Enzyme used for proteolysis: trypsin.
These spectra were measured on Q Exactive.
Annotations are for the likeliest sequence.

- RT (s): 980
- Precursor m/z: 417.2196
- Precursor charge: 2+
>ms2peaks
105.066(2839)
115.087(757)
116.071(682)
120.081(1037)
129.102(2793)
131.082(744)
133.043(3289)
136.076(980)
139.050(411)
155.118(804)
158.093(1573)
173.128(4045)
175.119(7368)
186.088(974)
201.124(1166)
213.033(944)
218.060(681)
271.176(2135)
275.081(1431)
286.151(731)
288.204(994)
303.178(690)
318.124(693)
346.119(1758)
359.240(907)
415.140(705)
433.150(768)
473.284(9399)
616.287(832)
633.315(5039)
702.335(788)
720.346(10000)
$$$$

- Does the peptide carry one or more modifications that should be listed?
  Yes, namely carbamidomethylation on C3.

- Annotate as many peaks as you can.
  175.119 y1+, 288.204 y2+, 359.240 y3+, 473.284 y5+, 633.315 y6+, 720.346 y7+, 201.124 b2+, 158.093 y1-NH3+, 271.176 y2-NH3+, 616.287 y6-NH3+, 702.335 y7-H2O+, 173.128 a2+, 186.088 GGA internal, 218.060 C(+57.02)G internal, 275.081 C(+57.02)GG internal, 346.119 C(+57.02)GGA internal, 133.043 immonium C(cam)

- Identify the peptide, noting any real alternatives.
  ISC(+57.02)GGAIR, high

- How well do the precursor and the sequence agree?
  Computed m/z 417.2185, giving +2.5 ppm error.

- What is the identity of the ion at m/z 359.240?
  The peak at m/z 359.240 belongs to y3+, i.e. the last 3 residues (AIR), charge 1+.

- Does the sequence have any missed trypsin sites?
  Zero missed sites.

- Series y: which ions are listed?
  y1, y2, y3, y5, y6 and y7.